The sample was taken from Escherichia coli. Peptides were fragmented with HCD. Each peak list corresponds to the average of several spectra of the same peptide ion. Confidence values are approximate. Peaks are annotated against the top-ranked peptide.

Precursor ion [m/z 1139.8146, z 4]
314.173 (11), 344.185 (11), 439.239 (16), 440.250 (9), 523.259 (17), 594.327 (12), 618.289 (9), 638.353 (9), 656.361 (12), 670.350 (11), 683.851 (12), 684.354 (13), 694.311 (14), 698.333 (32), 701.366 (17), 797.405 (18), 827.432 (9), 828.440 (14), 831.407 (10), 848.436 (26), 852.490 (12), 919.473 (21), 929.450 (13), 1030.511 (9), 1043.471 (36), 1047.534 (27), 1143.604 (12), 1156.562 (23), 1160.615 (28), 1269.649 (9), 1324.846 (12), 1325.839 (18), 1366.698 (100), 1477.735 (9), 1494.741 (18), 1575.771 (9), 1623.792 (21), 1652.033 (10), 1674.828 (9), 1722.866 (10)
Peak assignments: 439.239 y3; 698.333 y5; 797.405 y6; 1043.471 y8; 1156.562 y9; 1269.649 y10; 1366.698 y11; 683.851 y11^2; 1494.741 y12; 1623.792 y13; 1722.866 y14; 701.366 b6; 848.436 b7; 919.473 b8; 1047.534 b9; 1160.615 b10; 1575.771 b14; 1674.828 b15; 1477.735 y12-17; 831.407 b7-17; 1030.511 b9-17; 1143.604 b10-17; 314.173 int. LAE; 684.354 y11^2 iso1
Top hit: Q[-17.0265]ALKNYFAQLN[+0.9840]GQDVNDLYELVLAEVEQPLLDMVMQYTR (0.85)
Modified residues: cyclisation to pyroglutamate on Q1 and deamidation on N11
Formula: C204H315N49O65S2
Calculated mass: 4555.2291 Da
Source protein: DNA-binding protein Fis (fis, P0A6R3)
Organism: Escherichia coli
Order not fixed by the main ion series: Q1-Y6, N11-D14, N16-E25, D32-M33, M35-Q36, Y37-R39